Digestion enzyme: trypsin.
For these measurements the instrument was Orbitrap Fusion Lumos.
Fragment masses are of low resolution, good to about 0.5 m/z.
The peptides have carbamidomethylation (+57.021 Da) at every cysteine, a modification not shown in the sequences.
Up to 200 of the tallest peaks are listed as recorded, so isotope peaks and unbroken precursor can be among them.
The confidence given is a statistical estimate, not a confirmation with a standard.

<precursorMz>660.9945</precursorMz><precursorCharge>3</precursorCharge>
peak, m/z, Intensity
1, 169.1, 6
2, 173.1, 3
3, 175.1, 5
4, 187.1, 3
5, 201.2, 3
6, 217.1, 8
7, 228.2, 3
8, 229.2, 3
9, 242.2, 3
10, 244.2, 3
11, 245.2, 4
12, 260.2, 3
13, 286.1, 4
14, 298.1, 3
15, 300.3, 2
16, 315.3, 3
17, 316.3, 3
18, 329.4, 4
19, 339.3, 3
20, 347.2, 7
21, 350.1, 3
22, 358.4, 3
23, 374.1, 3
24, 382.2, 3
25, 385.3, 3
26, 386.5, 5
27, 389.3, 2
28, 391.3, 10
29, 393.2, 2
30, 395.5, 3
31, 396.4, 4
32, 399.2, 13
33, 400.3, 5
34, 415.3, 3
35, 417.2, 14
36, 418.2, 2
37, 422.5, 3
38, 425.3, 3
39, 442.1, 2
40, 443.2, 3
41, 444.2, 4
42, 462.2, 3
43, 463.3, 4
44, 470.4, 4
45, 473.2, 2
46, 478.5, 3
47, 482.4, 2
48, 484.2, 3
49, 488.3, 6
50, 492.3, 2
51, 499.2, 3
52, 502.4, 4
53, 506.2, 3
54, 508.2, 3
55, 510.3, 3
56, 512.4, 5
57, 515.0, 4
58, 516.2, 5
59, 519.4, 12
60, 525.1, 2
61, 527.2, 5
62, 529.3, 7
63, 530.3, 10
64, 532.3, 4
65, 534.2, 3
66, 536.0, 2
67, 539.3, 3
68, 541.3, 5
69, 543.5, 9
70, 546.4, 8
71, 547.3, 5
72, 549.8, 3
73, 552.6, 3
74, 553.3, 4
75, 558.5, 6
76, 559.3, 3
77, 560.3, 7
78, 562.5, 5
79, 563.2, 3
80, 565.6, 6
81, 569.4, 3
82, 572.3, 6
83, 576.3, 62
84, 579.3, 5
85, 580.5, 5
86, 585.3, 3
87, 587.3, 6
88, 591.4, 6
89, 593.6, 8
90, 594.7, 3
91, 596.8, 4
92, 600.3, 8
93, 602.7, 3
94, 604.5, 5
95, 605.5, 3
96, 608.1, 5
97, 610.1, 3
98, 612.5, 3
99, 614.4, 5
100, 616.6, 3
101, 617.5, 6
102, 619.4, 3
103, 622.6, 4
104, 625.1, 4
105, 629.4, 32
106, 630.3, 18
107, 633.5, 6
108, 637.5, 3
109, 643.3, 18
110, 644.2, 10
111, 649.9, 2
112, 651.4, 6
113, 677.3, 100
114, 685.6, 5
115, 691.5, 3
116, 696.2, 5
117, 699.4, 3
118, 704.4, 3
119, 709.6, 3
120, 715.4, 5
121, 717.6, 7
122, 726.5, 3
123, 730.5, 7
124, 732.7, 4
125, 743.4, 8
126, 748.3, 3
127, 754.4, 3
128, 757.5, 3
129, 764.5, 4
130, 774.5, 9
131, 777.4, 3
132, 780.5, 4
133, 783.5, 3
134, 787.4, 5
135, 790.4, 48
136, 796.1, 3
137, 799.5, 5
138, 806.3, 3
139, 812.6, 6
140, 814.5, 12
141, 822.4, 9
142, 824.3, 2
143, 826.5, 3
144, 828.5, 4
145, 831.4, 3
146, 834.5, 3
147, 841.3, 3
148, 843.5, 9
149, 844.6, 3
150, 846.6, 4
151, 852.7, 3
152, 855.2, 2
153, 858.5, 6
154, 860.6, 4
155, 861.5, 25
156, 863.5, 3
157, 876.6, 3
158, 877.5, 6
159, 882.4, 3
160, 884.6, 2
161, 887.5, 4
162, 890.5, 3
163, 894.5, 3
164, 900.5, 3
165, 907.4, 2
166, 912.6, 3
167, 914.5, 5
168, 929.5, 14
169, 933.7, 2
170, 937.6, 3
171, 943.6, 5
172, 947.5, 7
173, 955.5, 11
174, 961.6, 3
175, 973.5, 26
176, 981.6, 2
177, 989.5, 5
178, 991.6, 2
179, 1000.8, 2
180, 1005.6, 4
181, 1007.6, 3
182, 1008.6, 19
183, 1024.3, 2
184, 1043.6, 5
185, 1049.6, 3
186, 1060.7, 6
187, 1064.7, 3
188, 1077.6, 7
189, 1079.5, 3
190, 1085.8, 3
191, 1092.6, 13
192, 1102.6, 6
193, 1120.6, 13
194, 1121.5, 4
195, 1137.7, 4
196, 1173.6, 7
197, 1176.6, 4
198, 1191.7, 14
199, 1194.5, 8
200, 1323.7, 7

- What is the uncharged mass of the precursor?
  Mass (neutral) 1979.962 Da, computed as (m/z − 1.00728) × 3.

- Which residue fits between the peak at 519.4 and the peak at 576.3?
  For a gap of 56.9, the match is glycine (G), with residue mass 57.0.

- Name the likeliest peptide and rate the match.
  LMTAIQEGEFAITGQSER - confident

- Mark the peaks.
  391.3 = y3, 519.4 = y4, 576.3 = y5, 677.3 = y6, 790.4 = y7, 861.5 = y8, 1008.6 = y9, 1137.7 = y10, 1194.5 = y11, 1323.7 = y12, 245.2 = b2, 417.2 = b4, 530.3 = b5, 973.5 = b9, 1120.6 = b10, 1191.7 = b11, 843.5 = y8-18, 399.2 = b4-18, 955.5 = b9-18, 418.2 = b4 isotope, 1121.5 = b10 isotope

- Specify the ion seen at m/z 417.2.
  That peak, m/z 417.2, is b4: the first 4 residues (LMTA), charge 1+.

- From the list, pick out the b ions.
  b2, b4, b5, b9, b10 and b11.